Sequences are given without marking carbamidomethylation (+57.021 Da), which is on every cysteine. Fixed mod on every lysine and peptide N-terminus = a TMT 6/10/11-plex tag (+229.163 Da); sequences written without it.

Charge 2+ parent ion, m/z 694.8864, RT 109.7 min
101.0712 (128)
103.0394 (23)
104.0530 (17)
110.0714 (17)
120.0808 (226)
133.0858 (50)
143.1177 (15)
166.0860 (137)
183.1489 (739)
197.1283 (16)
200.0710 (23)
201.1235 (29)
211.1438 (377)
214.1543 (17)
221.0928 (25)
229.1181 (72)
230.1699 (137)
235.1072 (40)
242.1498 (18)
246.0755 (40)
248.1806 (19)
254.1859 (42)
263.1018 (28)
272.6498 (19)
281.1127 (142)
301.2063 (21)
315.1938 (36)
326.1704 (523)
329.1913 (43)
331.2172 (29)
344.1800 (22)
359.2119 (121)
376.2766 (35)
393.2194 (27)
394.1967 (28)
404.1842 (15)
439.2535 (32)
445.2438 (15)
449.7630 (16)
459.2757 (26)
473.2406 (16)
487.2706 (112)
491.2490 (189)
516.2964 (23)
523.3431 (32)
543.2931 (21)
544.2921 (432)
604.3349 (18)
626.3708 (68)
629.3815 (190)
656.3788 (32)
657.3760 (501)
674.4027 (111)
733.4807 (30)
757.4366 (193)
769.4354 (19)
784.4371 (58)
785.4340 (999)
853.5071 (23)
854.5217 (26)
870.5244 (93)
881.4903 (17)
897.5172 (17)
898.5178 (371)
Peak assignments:
imm(Q)	101.0712
imm(F)	120.0808
y1	166.0860
internal-LP-CO	183.1489
internal-LD-CO	201.1235
internal-LP	211.1438
internal-IQ-CO	214.1543
internal-LD	229.1181
intact tag	230.1699
internal-IQ	242.1498
y2-H2O	263.1018
y2	281.1127
internal-PLD	326.1704
a1	331.2172
b1	359.2119
y3	394.1967
internal-LPLD	439.2535
a2	459.2757
y4-H2O	473.2406
b2	487.2706
y4	491.2490
a3	516.2964
b3	544.2921
y5	604.3349
a4	629.3815
b4	657.3760
a5	757.4366
b5	785.4340
a6	870.5244
b6-NH3	881.4903
b6	898.5178
Best hit: EQGIQLPLDF, probability 99%
Theoretical neutral mass: 1387.7550 Da
Matched intensity: 85%
Cleavages seen: 9 of 9
Protein's organism: Equus caballus
Neutral mass: 1387.758 Da
Cleavage: one end was not made by the enzyme

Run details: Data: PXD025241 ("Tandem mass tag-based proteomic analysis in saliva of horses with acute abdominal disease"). Sample organism: Equus caballus. Sample conditions: material: saliva; mixed conditions: acute abdominal disease and healthy horses with pooled internal standard. Protein cleavage by trypsin. Instrument: Q Exactive Plus.